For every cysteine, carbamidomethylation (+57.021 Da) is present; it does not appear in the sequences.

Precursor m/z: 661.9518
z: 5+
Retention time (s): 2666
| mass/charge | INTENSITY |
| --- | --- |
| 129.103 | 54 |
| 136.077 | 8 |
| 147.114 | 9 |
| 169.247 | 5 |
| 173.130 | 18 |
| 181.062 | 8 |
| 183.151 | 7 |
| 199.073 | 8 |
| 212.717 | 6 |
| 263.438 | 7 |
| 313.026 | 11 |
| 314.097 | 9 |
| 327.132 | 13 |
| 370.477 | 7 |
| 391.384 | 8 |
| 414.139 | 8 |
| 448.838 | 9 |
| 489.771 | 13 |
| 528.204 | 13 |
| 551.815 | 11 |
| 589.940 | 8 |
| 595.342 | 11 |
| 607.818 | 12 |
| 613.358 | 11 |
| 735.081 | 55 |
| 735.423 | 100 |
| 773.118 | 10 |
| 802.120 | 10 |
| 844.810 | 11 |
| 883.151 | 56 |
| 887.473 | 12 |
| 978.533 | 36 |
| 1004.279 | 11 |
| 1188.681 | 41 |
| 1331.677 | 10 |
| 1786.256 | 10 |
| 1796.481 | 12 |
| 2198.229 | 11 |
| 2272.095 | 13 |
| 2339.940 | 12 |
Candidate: ESQNSLDESLPFRGSGTAIKPLPSYENLKK (confidence 0.60)
Observed mass: 3304.723 Da
Peak identities:
y1-H2O	129.103
immonium Y	136.077
y1	147.114
b2-H2O	199.073
b3-H2O	327.132
y8++	489.771
b5-H2O	528.204
y20+++	735.081
y23+++	844.810
y24+++	883.151
y8	978.533
y10	1188.681

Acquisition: Biological source: Homo sapiens. Proteins were subjected to digestion with trypsin. Peptides were fragmented with HCD.